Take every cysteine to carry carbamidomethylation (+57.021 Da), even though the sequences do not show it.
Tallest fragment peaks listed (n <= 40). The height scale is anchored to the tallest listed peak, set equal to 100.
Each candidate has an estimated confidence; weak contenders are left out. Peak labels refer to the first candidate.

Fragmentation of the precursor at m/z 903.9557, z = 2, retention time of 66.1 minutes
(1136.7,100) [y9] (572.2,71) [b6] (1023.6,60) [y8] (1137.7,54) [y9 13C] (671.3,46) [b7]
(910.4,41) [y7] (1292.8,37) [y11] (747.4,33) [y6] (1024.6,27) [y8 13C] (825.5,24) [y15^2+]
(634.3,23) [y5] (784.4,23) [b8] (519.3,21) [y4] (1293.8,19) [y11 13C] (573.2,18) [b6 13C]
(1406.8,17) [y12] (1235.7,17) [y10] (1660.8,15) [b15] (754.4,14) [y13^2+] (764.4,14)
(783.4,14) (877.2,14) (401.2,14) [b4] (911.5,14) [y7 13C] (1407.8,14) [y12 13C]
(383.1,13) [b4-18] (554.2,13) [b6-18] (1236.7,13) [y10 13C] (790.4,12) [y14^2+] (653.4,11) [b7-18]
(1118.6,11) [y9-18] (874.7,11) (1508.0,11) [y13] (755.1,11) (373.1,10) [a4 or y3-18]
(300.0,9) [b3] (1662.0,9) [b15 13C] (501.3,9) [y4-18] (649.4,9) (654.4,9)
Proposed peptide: (fo)-EAATNGVLLYLDKEDK
Conf.: 90%
Chemical formula: C79H127N19O29; Theoretical neutral mass: 1805.9047 Da; Backbone bonds with an ion: 13 of 15; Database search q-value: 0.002

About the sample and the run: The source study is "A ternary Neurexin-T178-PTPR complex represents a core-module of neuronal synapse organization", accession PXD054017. The study covers Mus musculus and Rattus norvegicus. Protein cleavage by trypsin. The method of fragmentation was CID. MS2 resolution: low (0.5 m/z tolerance).